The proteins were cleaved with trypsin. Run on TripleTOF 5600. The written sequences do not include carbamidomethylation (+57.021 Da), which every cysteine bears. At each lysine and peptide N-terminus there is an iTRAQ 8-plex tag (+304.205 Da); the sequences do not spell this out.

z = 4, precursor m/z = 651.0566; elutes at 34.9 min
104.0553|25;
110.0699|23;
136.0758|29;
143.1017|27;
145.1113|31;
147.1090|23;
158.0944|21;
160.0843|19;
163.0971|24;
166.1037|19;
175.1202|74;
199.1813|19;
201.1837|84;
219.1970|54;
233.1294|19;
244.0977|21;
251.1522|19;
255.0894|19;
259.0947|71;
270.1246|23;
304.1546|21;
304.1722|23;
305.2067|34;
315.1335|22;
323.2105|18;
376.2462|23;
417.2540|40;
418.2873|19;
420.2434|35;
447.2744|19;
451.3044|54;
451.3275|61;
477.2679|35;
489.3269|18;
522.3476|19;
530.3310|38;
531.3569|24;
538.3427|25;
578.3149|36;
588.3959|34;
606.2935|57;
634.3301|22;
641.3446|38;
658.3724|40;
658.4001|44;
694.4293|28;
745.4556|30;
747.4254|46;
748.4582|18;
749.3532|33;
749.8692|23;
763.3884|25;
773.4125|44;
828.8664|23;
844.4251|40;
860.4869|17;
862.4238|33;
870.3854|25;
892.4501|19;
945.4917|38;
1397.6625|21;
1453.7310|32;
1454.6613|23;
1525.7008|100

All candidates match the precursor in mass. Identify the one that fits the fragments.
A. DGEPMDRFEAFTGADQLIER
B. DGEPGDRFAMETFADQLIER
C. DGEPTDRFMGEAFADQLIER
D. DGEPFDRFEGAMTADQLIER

D, i.e. DGEPFDRFEGAMTADQLIER. Matching the b and y ions to the spectrum gives 7 for A, 7 for B, 7 for C and 11 for D.

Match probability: 99%
Fragment assignments:
175.12  y1
530.33  y4
658.40  y5
773.41  y6
945.49  y8
420.24  b1
477.27  b2
606.29  b3
1397.66  b9
1454.66  b10
1525.70  b11
158.09  y1-NH3
578.31  a3
104.06  immonium M